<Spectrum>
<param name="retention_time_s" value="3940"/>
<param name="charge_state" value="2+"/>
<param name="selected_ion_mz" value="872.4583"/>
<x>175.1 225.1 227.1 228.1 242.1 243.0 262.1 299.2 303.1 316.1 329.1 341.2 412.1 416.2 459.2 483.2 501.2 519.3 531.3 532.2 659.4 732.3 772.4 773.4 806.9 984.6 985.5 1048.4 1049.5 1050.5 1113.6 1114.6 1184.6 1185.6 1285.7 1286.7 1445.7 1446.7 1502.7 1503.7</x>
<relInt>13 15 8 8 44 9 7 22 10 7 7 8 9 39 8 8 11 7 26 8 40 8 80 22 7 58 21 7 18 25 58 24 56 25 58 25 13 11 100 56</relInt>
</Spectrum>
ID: LQGC[+57.0215]TAELVLQDLQR
Assignment confidence: almost certain
Could also be: n/a
Chemical formula: C73H126N22O25S
Precursor mass error: +2.0 ppm
Bond coverage: 12 of 14
Measured neutral mass: 1742.902 Da
Order not shown by the fragments: L1-Q2, L8-V9
Fragment ions: 175.1 -> y1, 225.1 -> b2-NH3, 242.1 -> b2, 299.2 -> b3, 303.1 -> y2, 416.2 -> y3, 459.2 -> b4, 531.3 -> y4, 659.4 -> y5, 732.3 -> a7, 772.4 -> y6, 773.4 -> y6 13C, 806.9 -> y14-H2O^2, 984.6 -> y8, 985.5 -> y8 13C, 1113.6 -> y9, 1114.6 -> y9 13C, 1184.6 -> y10, 1185.6 -> y10 13C, 1285.7 -> y11, 1286.7 -> y11 13C, 1445.7 -> y12, 1446.7 -> y12 13C, 1502.7 -> y13, 1503.7 -> y13 13C

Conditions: The biological source of the sample is Homo sapiens. Experimental condition: material: skeletal muscle biopsy; clinical group: healthy (no neuromuscular disorder); extract: whole tissue protein lysate, tryptic digest. Enzyme: trypsin. Run on Orbitrap Fusion Lumos, fragmented with HCD. Expect fragment mass errors of up to 0.5 m/z.